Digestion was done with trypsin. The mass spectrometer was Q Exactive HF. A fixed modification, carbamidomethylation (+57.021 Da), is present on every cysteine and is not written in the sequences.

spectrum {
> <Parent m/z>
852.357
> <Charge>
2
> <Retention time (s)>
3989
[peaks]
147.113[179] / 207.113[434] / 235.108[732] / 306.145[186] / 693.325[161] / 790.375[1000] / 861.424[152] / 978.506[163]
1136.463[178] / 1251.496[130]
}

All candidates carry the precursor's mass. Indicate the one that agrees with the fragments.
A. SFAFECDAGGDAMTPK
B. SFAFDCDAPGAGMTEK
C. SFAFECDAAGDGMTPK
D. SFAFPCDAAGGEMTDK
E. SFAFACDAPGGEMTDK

The answer is B. Tally of matched b and y ions: 4 for A, 8 for B, 4 for C, 4 for D and 4 for E.

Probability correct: 99%
Fragment annotation: 147.11 (y1+), 207.11 (a2+), 235.11 (b2+), 306.15 (b3+), 693.33 (y7+), 790.38 (y8+), 861.42 (y9+), 1136.46 (y11+), 1251.50 (y12+)